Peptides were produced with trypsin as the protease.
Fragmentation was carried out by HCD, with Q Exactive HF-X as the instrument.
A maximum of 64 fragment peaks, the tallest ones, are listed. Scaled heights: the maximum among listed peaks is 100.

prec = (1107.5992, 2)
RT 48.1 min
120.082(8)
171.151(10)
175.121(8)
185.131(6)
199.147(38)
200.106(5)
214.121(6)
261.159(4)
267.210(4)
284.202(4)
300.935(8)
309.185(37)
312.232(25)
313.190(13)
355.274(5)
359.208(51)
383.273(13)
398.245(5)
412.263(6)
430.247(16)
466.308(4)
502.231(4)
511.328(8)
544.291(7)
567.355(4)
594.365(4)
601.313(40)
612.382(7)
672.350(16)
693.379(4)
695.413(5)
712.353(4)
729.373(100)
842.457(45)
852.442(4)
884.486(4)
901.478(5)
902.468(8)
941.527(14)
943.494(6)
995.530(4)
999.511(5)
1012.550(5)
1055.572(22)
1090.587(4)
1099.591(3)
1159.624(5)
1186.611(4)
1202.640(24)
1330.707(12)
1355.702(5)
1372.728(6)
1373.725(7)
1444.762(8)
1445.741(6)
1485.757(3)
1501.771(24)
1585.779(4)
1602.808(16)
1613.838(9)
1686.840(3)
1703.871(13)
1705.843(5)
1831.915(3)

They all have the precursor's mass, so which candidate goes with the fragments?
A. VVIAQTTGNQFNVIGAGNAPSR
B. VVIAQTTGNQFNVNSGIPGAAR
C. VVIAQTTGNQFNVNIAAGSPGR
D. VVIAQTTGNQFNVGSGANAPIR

The peptide is VVIAQTTGNQFNVIGAGNAPSR (A).

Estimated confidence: 0.99
Annotated peaks: 729.373 = y8 | 359.208 = y3 | 842.457 = y9 | 601.313 = y6 | 199.147 = b2 | 312.232 = b3 | 1501.771 = y15 | 1202.640 = y12 | 1055.572 = y11 | 1602.808 = y16 | 430.247 = y4 | 672.350 = y7 | 941.527 = y10 | 383.273 = b4 | 1703.871 = y17 | 313.190 = internal-IAQ | 1330.707 = y13 | 171.151 = a2 | 120.082 = F immonium | 175.121 = y1 | 511.328 = b5 | 1373.725 = b13 M+1 | 544.291 = y5 | 612.382 = b6 | 214.121 = internal-NV | 412.263 = internal-VIAQ | 1372.728 = b13 | 185.131 = internal-IA | 1012.550 = b10 | 1355.702 = b13-NH3 | 355.274 = a4 | 1159.624 = b11 | 200.106 = internal-AQ | 695.413 = b7-H2O | 995.530 = b10-NH3 | 712.353 = y8-NH3 | 284.202 = internal-VIA | 852.442 = y17++ | 884.486 = b9 | 594.365 = b6-H2O | 1585.779 = y16-NH3 | 1686.840 = y17-NH3 | 1831.915 = y18